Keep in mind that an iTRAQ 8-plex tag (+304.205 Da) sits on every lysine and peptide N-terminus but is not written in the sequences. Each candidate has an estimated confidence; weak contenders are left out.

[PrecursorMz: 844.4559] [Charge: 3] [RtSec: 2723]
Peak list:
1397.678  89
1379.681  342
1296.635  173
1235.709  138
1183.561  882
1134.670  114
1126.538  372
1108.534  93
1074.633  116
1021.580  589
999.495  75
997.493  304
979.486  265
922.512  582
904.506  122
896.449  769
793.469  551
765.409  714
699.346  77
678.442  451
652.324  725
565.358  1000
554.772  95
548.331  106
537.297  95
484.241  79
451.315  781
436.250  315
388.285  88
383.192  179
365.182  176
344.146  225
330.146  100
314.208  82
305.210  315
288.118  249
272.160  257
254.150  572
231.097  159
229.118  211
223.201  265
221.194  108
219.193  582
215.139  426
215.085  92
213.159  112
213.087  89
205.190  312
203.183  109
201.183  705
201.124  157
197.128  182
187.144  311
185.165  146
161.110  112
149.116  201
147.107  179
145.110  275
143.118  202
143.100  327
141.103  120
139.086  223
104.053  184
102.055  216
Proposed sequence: MTDIMTEGITIVEDINK
Certainty: 0.99
Mods: only the fixed ones; Chemical formula: C95[13C]14H187N25[15N]2O36S2; Monoisotopic mass: 2530.3484 Da; Precursor mass error: -1.0 ppm; Matched intensity: 74%; Bond coverage: 16 of 16; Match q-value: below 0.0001; Stretches of unproven order: none
Interpreted peaks: y2 (565.358), b8 (1183.561), y1 (451.315), b5 (896.449), b3 (652.324), b4 (765.409), y6 (1021.580), y5 (922.512), GIT-H2O internal (254.150), y4 (793.469), y3 (678.442), IT internal (215.139), b7 (1126.538), b10-H2O (1379.681), whole tag (305.210), b1 (436.250), IT-CO internal (187.144), b6 (997.493), b6-H2O (979.486), GIT internal (272.160), TEG internal (288.118), VED internal (344.146), imm E (102.055), DI internal (229.118), imm M (104.053), IT-H2O internal (197.128), b9 (1296.635), TE internal (231.097), DI-CO internal (201.124), IV-CO internal (185.165), y8 (1235.709), y5-H2O (904.506), y7 (1134.670), IV internal (213.159), y2-NH3 (548.331), b2 (537.297), b7-H2O (1108.534), b10 (1397.678), TE-H2O internal (213.087), TIV internal (314.208)

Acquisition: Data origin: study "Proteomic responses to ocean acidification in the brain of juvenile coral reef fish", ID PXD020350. Material from Acanthochromis polyacanthus was analysed. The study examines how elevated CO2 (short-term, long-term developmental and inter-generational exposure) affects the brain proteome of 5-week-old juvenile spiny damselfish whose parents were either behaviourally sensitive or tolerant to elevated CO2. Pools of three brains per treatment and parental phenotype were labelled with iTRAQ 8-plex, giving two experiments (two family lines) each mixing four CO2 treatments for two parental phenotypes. The sample: material: whole brain; time: juvenile, 5 weeks old; extract: protein, tryptic peptides, SCX fractionated; mixed channels: control and elevated CO2 (short-term, long-term, inter-generational) for sensitive and tolerant parental phenotypes. The digestion used trypsin. The mass spectrometer used for acquisition was Q Exactive HF.